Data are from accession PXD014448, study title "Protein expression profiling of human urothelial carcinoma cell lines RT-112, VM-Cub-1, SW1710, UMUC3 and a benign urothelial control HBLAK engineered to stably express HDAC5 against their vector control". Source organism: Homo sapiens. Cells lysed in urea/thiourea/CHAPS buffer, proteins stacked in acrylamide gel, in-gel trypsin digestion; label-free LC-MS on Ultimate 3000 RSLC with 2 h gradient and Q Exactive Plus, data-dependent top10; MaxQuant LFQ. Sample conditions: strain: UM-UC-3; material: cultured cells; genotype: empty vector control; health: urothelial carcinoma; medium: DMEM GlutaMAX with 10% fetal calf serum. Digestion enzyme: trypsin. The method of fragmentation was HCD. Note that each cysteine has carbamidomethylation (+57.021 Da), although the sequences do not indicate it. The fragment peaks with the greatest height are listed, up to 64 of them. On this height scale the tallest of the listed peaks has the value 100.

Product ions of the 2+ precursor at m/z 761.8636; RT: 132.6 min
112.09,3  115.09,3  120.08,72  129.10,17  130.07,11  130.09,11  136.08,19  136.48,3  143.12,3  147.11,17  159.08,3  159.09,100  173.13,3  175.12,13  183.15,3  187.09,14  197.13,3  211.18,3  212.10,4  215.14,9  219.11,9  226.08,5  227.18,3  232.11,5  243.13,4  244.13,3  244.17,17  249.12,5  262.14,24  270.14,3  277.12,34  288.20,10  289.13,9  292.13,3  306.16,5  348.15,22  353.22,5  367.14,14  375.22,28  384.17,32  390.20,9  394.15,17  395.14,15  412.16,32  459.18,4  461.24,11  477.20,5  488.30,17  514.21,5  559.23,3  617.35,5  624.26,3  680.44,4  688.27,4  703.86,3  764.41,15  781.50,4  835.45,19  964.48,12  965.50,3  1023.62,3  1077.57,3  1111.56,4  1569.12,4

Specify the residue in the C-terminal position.
Residue: lysine (K).

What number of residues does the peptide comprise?
12 residues in total.

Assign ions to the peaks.
147.11 [y1]; 262.14 [y2]; 375.22 [y3]; 488.30 [y4]; 617.35 [y5]; 764.41 [y6]; 835.45 [y7]; 964.48 [y8]; 1111.56 [y9]; 226.08 [b2]; 412.16 [b3]; 559.23 [b4]; 688.27 [b5]; 129.10 [y1-H2O]; 130.09 [y1-NH3]; 244.13 [y2-H2O]; 394.15 [b3-H2O]; 395.14 [b3-NH3]; 384.17 [a3]; 215.14 [internal EI-CO]; 219.11 [internal AF]; 227.18 [internal IL]; 243.13 [internal EI]; 249.12 [internal FE-CO]; 277.12 [internal FE]; 348.15 [internal FEA]; 390.20 [internal FEI]; 461.24 [internal AFEI]; 477.20 [internal EAFE]; 120.08 [imm F]; 159.09 [imm W]

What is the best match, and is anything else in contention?
(pyro)-QNWFEAFEILDK
Reliability: secure, 99%
Alternatives: n/a

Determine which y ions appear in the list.
y1, y2, y3, y4, y5, y6, y7, y8 and y9.

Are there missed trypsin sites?
None.

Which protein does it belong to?
Probable serine carboxypeptidase CPVL (CPVL, Q9H3G5), residues 281 to 292.